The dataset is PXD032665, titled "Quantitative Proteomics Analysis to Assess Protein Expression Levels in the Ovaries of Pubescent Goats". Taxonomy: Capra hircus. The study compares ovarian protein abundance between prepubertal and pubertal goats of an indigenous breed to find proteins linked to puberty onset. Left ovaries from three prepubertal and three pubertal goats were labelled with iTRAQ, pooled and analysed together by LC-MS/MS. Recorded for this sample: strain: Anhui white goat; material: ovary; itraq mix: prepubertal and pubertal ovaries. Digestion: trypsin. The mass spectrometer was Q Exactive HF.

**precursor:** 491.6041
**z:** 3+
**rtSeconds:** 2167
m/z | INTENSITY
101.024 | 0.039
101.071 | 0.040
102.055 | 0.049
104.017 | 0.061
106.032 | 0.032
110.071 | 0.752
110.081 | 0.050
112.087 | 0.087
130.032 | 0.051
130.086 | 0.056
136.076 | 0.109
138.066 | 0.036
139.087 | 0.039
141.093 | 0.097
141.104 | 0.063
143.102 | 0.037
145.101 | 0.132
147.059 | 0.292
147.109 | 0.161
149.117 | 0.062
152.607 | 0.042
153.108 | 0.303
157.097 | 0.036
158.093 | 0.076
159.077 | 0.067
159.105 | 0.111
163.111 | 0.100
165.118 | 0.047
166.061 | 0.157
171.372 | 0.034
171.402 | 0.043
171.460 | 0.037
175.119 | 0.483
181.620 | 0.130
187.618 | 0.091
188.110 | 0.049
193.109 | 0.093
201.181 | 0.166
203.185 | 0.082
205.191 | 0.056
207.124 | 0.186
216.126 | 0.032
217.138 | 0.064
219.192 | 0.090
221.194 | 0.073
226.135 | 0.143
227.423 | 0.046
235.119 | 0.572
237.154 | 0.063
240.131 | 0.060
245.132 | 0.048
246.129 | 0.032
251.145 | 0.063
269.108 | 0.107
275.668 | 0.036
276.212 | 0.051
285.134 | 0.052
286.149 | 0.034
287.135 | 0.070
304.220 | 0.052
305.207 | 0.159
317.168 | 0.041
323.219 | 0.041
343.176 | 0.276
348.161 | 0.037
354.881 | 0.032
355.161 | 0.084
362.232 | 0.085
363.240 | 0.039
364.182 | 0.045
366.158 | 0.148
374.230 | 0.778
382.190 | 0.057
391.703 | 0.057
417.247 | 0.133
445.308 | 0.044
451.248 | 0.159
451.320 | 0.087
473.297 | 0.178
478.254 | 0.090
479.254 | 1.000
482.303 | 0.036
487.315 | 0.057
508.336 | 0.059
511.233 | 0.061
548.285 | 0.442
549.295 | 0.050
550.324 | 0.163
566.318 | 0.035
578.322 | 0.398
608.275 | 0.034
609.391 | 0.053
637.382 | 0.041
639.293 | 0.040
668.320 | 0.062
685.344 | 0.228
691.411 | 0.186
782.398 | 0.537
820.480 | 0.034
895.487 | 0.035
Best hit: [+304.2054]-C[+71.0371]VLPHMIER
Conf.: 90%
Not ruled out: none
Precursor mass error: -2.8 ppm
Backbone bonds with an ion: 7 of 8
Measured neutral mass: 1471.790 Da
Order not fixed by the main ion series: I7-E8
Peak identities: 102.055 imm. E, 110.071 imm. H, 112.087 imm. R-NH3, 158.093 y1-NH3, 175.119 y1, 286.149 y2-H2O, 287.135 y2-NH3, 343.176 y5(2+), 366.158 internal PHM, 382.190 internal HMI, 391.703 y6(2+), 417.247 y3, 479.254 b1, 511.233 internal HMIE, 548.285 y4, 578.322 b2, 668.320 y5-NH3, 685.344 y5, 691.411 b3, 782.398 y6, 895.487 y7